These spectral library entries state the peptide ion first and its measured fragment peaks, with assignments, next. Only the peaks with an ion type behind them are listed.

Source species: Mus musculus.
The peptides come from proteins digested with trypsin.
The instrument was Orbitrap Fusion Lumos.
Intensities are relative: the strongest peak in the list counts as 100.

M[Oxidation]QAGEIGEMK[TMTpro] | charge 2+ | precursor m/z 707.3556
m/z 187.0709 (I 19) GE internal,
m/z 200.1025 (I 5) QA internal,
m/z 212.1025 (I 29) b2-64,
m/z 248.1027 (I 7) a2,
m/z 258.0901 (I 11) b2-18,
m/z 258.1079 (I 20) AGE internal,
m/z 259.0741 (I 48) b2-17,
m/z 276.1006 (I 74) b2,
m/z 283.1395 (I 39) b3-64,
m/z 305.2138 (I 44) cleaved tag,
m/z 329.1272 (I 10) b3-18,
m/z 340.1611 (I 7) b4-64,
m/z 347.1377 (I 51) b3,
m/z 404.1594 (I 7) b4,
m/z 451.3190 (I 100) y1,
m/z 469.2035 (I 7) b5-64,
m/z 533.2016 (I 13) b5,
m/z 582.3593 (I 50) y2,
m/z 711.4020 (I 16) y3,
m/z 750.4116 (I 8) y4-18,
m/z 768.4221 (I 89) y4,
m/z 881.5057 (I 34) y5,
m/z 1067.5684 (I 17) y7,
m/z 1138.6063 (I 10) y8
Probability correct: 0.99

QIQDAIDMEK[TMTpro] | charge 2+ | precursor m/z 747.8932
m/z 187.0711 (I 5) DA internal,
m/z 214.1546 (I 88) a2,
m/z 224.1389 (I 34) b2-18,
m/z 225.1229 (I 32) b2-17,
m/z 242.1494 (I 30) b2,
m/z 244.0923 (I 71) QD internal,
m/z 300.1548 (I 7) DAI internal,
m/z 305.2139 (I 42) cleaved tag,
m/z 315.1293 (I 53) QDA internal,
m/z 352.1974 (I 17) b3-18,
m/z 353.1813 (I 53) b3-17,
m/z 357.1769 (I 8) IQD internal,
m/z 370.2080 (I 8) b3,
m/z 428.2134 (I 9) IQDA internal,
m/z 451.3192 (I 100) y1,
m/z 467.2241 (I 43) b4-18,
m/z 468.2081 (I 75) b4-17,
m/z 485.2343 (I 6) b4,
m/z 538.2610 (I 18) b5-18,
m/z 539.2455 (I 12) b5-17,
m/z 556.2719 (I 7) b5,
m/z 562.3515 (I 12) y2-18,
m/z 580.3614 (I 50) y2,
m/z 711.4019 (I 54) y3,
m/z 766.3715 (I 9) b7-18,
m/z 808.4174 (I 7) y4-18,
m/z 826.4280 (I 83) y4,
m/z 939.5109 (I 26) y5,
m/z 1010.5480 (I 11) y6,
m/z 1125.5737 (I 11) y7
Probability correct: 0.99

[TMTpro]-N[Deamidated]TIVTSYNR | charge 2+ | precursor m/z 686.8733
m/z 136.0751 (I 14) immonium Y,
m/z 158.0916 (I 8) y1-17,
m/z 175.1181 (I 31) y1,
m/z 187.1433 (I 5) TI-28 internal,
m/z 201.1224 (I 4) VT internal,
m/z 215.1381 (I 6) TI internal,
m/z 272.1342 (I 15) y2-17,
m/z 278.1122 (I 4) YN internal,
m/z 289.1606 (I 5) y2,
m/z 305.2133 (I 18) cleaved tag,
m/z 314.2065 (I 4) TIV internal,
m/z 420.2399 (I 33) b1,
m/z 435.1982 (I 4) y3-17,
m/z 452.2237 (I 5) y3,
m/z 521.2869 (I 11) b2,
m/z 522.2290 (I 4) y4-17,
m/z 539.2552 (I 6) y4,
m/z 623.2767 (I 3) y5-17,
m/z 634.3710 (I 19) b3,
m/z 640.3041 (I 8) y5,
m/z 678.3598 (I 3) precursor-17^2,
m/z 733.4395 (I 8) b4,
m/z 739.3702 (I 5) y6,
m/z 852.4547 (I 6) y7,
m/z 903.5071 (I 3) b6-18,
m/z 921.5181 (I 3) b6,
m/z 935.4910 (I 7) y8-18,
m/z 936.4785 (I 6) y8-17,
m/z 953.5017 (I 100) y8
Probability correct: 0.99